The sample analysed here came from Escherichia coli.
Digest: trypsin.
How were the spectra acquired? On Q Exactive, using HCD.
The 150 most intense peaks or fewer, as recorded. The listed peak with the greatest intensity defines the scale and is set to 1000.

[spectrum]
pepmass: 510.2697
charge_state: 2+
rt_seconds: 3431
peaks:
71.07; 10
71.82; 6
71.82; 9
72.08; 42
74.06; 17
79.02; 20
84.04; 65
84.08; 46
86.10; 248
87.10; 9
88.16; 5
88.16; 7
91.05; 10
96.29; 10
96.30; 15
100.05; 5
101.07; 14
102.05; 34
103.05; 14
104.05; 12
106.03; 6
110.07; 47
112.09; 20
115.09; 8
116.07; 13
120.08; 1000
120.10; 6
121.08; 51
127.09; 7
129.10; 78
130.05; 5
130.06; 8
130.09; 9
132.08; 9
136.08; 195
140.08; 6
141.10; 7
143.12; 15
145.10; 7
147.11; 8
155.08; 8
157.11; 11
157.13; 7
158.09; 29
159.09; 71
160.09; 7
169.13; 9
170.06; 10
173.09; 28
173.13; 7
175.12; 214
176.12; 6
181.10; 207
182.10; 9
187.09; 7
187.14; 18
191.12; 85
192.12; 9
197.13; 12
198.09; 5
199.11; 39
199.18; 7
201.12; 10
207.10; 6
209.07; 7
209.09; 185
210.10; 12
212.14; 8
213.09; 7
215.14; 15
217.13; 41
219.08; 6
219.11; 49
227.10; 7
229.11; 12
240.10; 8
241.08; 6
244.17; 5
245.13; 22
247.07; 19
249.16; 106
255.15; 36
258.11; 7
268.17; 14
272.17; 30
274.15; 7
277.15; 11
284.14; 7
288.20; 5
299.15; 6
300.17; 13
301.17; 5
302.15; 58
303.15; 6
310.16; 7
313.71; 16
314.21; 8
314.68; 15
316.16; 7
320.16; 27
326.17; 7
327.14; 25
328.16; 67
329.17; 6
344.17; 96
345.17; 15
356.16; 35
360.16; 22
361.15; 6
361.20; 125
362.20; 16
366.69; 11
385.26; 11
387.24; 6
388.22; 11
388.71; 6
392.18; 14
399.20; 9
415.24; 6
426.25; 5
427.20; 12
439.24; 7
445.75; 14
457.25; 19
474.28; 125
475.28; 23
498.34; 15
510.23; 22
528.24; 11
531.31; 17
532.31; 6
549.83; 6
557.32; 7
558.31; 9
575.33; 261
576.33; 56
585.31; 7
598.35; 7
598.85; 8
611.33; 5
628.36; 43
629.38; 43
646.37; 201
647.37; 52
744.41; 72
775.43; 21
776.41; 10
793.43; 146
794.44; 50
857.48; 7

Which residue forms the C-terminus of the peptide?
Arginine, written R.

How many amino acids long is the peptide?
Residues: 8.

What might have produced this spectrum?
EPFATLWR [very strong, 99%]

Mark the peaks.
y1+ = 175.12; y2+ = 361.20; y3+ = 474.28; y4+ = 575.33; y5+ = 646.37; y6+ = 793.43; y7++ = 445.75; b2+ = 227.10; y1-H2O+ = 157.11; y1-NH3+ = 158.09; y2-NH3+ = 344.17; y3-NH3+ = 457.25; y4-H2O+ = 557.32; y4-NH3+ = 558.31; y5-H2O+ = 628.36; y5-H2O++ = 314.68; y6-H2O+ = 775.43; y6-NH3+ = 776.41; y6-H2O++ = 388.22; b2-H2O+ = 209.09; b3-H2O+ = 356.16; b4-H2O+ = 427.20; b5-H2O+ = 528.24; a1+ = 102.05; a2+ = 199.11; internal-AT-CO = 145.10; internal-AT-H2O = 155.08; internal-AT = 173.09; internal-TL-CO = 187.14; internal-FA-CO = 191.12; internal-TL-H2O = 197.13; internal-TL = 215.14; internal-PF-CO = 217.13; internal-FA = 219.11; internal-PF = 245.13; internal-LW = 300.17; internal-FAT-H2O = 302.15; internal-PFA = 316.16; internal-FAT = 320.16; imm(T) = 74.06; imm(E-H2O) = 84.04; imm(L/I) = 86.10; imm(R-NH3) = 112.09; imm(F) = 120.08; imm(W) = 159.09; imm(L/I) iso1 = 87.10; imm(F) iso1 = 121.08; imm(W) iso1 = 160.09; y1+ iso1 = 176.12; internal-FA-CO iso1 = 192.12; b2-H2O+ iso1 = 210.10; internal-FAT-H2O iso1 = 303.15; y2-NH3+ iso1 = 345.17; y2+ iso1 = 362.20; y6-H2O++ iso1 = 388.71; y3+ iso1 = 475.28; y4+ iso1 = 576.33; y5+ iso1 = 647.37; y6+ iso1 = 794.44
Probable second peptide in the scan: YIDMLIPR (2+, m/z 510.78): y2+ = 272.17; b2+ = 277.15; y3+ = 385.26; b3+ = 392.18; y4+ = 498.34; y5+ = 629.38; y6+ = 744.41; y7+ = 857.48